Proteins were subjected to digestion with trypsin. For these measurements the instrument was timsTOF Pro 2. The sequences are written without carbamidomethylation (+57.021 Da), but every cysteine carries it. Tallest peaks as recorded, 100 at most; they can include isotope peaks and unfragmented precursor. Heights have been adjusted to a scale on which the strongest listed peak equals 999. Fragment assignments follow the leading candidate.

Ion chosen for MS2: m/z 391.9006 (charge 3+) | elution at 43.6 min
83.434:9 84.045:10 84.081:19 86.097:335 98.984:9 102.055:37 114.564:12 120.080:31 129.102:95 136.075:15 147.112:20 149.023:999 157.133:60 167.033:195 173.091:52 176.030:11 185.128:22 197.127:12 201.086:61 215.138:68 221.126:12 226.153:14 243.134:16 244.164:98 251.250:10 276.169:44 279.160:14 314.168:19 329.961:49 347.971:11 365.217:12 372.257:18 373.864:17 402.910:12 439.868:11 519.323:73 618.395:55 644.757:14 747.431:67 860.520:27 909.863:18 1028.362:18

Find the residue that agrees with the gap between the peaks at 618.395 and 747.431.
The observed gap, 129.036, agrees with the residue mass of glutamate (E), 129.043.

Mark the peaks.
ion	m/z
y1 +K	147.112
y2 +P	244.164
y3 +K	372.257
y4 +F	519.323
y5 +V	618.395
y6 +E	747.431
y7 +L	860.520
b2 +LA	185.128
b3 +E	314.168
y1-H2O	129.102
y2-H2O	226.153
y6-H2O^2	365.217
a2	157.133
E-H2O immonium	84.045
K-NH3 immonium	84.081
L/I immonium	86.097
E immonium	102.055
F immonium	120.080

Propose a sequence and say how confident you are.
LAELEVFKPK [99%]

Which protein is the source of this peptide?
Uncharacterized protein (GSPATT00002794001, A0DQS7), residues 143 to 152; the same sequence is also encoded elsewhere (other genes: 3).

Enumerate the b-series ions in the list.
b2 and b3.